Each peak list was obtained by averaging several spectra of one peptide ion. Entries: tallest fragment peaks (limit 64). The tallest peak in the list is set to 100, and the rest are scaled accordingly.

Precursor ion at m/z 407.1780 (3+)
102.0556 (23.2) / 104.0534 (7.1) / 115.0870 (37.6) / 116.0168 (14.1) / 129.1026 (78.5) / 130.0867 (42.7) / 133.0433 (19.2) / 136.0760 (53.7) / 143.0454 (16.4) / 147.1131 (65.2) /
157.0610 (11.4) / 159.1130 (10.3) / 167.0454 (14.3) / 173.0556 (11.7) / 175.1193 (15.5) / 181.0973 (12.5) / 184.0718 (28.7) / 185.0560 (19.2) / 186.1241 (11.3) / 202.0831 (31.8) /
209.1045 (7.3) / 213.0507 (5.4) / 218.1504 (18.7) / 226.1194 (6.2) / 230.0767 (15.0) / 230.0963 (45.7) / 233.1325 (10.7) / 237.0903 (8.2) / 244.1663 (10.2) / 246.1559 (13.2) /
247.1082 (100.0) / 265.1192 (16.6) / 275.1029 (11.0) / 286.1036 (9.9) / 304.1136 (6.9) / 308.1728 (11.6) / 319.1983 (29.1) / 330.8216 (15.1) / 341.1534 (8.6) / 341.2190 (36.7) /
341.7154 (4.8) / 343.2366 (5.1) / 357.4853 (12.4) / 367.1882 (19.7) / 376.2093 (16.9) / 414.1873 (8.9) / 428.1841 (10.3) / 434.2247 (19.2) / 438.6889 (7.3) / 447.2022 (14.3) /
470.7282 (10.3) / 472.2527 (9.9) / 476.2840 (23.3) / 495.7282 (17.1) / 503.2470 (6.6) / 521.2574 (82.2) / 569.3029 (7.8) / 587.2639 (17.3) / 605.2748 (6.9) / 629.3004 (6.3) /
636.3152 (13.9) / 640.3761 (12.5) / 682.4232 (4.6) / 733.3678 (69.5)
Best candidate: NDPC[+57.0215]PC[+57.0215]GSGKK
Assignment confidence: very high
Mods: carbamidomethylation on C4 and carbamidomethylation on C6
Chemical formula: C47H78N16O18S2
Share of listed intensity explained: 35%
Stretches of unproven order: N1-D2, G7-K10
Annotated peaks: y1-H2O = 129.1026; y1-NH3 = 130.0867; imm C(cam) = 133.0433; y1 = 147.1131; a2 = 202.0831; b2-NH3 = 213.0507; b2 = 230.0767; y9(3+) = 330.8216; y7(2+) = 367.1882; y8-NH3(2+) = 438.6889; y8(2+) = 447.2022; y5 = 476.2840; y9(2+) = 495.7282; int(PC[+57.0215]GSGK) = 587.2639; y6 = 636.3152; y7 = 733.3678

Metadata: The biological material was derived from Escherichia coli. Spectra were acquired by HCD fragmentation.